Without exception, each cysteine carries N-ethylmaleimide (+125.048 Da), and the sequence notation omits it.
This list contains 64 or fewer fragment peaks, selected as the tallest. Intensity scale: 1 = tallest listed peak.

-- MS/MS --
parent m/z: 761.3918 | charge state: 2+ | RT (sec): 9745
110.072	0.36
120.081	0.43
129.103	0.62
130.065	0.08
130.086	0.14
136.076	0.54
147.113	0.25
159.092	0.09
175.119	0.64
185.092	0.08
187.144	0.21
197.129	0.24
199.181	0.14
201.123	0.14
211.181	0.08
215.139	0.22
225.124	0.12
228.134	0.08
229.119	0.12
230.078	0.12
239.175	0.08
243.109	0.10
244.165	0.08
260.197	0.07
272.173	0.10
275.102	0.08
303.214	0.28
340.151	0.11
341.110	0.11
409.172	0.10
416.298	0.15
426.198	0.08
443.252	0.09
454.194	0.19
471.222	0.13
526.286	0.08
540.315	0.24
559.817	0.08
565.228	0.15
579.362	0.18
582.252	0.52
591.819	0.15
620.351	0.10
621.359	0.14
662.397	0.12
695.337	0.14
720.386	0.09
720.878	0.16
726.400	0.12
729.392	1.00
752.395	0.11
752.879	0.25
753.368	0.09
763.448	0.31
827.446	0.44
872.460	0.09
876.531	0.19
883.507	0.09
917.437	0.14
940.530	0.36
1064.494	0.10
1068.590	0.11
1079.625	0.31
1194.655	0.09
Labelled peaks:
m/z 175.119: y1
m/z 303.214: y2
m/z 416.298: y3
m/z 579.362: y4
m/z 726.400: y5
m/z 827.446: y6
m/z 940.530: y7
m/z 1068.590: y8
m/z 591.819: y9²⁺
m/z 225.124: b2
m/z 340.151: b3
m/z 454.194: b4
m/z 582.252: b5
m/z 695.337: b6
m/z 662.397: y5-CH4SO
m/z 763.448: y6-CH4SO
m/z 876.531: y7-CH4SO
m/z 526.286: y8-NH3²⁺
m/z 559.817: y9-CH4SO²⁺
m/z 565.228: b5-NH3
m/z 197.129: a2
m/z 426.198: a4
m/z 729.392: precursor-CH4SO²⁺
m/z 752.879: precursor-NH3²⁺
m/z 471.222: int(IDNQ)
m/z 136.076: Imm-Y
Best candidate: [Gln->pyro-Glu]-QIDNQLTM[Oxidation]YLKR (0.99)
Mods: cyclisation to pyroglutamate on the N-terminus and oxidation on M8 | Elemental formula: C66H108N18O21S | Matched intensity: 54% | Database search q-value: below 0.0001 | Species: Drosophila melanogaster | Neutral mass: 1520.769 Da
Further peaks fit a co-eluting peptide: ITLDPVENGPVVLR (2+), giving b2 215.139, b4 443.252, y8 883.507, y10 1079.625, y11 1194.655

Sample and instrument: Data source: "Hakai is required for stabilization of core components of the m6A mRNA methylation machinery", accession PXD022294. The sample comes from Drosophila melanogaster. Experimental condition: strain: S2R+; material: cells; genotype: control knockdown (lacZ dsRNA). Cleaved with trypsin. Spectra were recorded on Q Exactive Plus using HCD fragmentation.